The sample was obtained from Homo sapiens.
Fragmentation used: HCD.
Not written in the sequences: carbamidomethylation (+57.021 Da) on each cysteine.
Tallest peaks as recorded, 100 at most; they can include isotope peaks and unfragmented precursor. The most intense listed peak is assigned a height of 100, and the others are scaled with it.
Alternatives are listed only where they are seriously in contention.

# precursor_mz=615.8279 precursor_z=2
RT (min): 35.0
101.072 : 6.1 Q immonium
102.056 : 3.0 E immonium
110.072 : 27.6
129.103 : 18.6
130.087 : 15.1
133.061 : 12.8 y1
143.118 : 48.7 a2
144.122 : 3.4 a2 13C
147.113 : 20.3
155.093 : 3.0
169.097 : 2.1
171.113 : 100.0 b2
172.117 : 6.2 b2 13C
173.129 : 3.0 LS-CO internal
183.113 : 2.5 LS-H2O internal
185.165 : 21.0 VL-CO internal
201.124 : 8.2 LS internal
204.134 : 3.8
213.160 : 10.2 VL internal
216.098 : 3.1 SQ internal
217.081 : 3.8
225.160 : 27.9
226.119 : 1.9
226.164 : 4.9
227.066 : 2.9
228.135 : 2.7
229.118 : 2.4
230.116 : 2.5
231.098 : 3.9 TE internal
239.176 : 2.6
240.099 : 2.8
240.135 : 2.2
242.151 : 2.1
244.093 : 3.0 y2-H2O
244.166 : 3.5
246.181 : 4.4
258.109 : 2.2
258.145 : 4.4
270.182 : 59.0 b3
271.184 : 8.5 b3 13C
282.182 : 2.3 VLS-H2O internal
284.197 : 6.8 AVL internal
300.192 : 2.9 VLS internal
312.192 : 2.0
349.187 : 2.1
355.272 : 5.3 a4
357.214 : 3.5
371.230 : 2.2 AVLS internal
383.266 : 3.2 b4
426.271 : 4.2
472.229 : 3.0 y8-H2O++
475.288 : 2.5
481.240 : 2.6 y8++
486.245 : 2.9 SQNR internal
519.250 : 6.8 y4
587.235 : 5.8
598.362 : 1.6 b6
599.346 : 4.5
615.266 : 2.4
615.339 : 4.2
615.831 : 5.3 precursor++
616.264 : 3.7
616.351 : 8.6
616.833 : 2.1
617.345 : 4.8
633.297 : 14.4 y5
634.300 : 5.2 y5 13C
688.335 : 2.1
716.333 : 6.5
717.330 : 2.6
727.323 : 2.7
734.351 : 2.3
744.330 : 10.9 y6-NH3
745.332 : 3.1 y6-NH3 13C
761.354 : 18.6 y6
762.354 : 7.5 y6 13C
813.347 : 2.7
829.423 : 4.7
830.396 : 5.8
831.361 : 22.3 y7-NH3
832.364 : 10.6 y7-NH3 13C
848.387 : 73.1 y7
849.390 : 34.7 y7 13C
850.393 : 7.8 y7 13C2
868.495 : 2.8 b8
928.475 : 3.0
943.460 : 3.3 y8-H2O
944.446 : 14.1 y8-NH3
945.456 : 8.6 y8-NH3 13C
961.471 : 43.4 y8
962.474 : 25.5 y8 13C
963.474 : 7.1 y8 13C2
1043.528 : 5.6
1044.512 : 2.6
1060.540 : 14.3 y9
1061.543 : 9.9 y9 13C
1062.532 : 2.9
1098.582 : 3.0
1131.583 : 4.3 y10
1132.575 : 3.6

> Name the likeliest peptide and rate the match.
VAVLSQNRTEN
How sure: 0.99

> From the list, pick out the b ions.
b2, b3, b4, b6 and b8.

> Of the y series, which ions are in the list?
y1, y4, y5, y6, y7, y8, y9 and y10.